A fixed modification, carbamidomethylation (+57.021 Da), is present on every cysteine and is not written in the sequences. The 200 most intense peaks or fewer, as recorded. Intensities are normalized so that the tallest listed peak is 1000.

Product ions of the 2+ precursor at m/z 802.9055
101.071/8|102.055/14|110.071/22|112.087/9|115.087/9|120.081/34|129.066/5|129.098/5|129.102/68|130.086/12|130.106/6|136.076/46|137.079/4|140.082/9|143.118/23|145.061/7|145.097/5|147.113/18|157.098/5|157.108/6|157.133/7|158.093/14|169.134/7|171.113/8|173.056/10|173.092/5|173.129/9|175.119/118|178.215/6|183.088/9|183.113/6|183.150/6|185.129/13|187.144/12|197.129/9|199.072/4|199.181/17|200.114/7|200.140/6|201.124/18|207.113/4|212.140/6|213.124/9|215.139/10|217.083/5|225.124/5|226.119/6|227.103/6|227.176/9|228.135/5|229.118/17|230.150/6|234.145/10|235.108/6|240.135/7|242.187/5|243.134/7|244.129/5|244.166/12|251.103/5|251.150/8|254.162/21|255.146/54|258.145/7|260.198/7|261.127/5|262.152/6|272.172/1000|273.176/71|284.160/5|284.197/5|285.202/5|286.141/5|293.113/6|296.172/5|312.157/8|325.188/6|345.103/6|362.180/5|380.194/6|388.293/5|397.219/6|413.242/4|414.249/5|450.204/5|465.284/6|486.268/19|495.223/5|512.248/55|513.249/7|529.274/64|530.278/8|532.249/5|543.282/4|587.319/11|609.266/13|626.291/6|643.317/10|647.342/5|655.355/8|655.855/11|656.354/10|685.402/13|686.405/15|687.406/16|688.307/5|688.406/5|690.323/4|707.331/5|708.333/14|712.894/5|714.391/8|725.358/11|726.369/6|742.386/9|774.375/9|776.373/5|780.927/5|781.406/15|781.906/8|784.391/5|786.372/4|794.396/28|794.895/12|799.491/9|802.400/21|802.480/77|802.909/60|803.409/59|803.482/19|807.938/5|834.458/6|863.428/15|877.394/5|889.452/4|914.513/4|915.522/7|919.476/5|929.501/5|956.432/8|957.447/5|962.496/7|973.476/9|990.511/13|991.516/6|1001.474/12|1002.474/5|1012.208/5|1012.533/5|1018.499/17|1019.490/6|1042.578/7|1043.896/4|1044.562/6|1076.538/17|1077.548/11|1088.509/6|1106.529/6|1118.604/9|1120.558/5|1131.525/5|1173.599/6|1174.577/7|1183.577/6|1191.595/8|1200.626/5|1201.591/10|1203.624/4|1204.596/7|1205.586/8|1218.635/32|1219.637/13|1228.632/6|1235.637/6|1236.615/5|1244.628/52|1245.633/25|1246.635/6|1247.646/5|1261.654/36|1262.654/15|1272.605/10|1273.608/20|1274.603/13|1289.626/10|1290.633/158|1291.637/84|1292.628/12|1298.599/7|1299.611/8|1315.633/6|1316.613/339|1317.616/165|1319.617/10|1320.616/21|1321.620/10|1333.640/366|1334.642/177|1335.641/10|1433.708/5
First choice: no reliable match

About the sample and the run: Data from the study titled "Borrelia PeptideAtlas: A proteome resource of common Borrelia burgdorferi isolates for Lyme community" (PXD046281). Species: Borreliella burgdorferi. Conditions of this sample: run type: fraction series; strain: B31-5A4; extract: total proteome, high pH reversed-phase fractionation; fraction: fraction 14.